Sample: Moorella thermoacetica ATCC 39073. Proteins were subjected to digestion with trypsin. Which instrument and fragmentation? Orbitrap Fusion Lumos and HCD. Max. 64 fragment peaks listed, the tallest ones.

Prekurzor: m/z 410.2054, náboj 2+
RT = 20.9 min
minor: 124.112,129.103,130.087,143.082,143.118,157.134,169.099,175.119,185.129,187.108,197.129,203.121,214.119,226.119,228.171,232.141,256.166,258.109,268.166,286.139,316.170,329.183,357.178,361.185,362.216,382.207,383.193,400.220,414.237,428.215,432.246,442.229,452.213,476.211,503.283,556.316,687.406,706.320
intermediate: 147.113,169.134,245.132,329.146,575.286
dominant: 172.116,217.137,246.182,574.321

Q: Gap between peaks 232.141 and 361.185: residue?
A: Between the peaks lies a gap of 129.044, matching glutamate (E), for which the residue mass is 129.043.

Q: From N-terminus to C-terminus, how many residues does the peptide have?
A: A total of 7 residues.

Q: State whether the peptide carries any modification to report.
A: None.

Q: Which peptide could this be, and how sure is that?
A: LMVDEGR
Chance of being right: 99%

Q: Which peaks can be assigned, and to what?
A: y1 (175.12), a2 (217.14), y2 (232.14), b2 (245.13), y3 (361.19), y4 (476.21), y6 (706.32)
Probably mixed in: MIAAADVK (2+), giving y1 (147.11), y2 (246.18), b3 (316.17), y4 (432.25), y5 (503.28), y6 (574.32), y7 (687.41)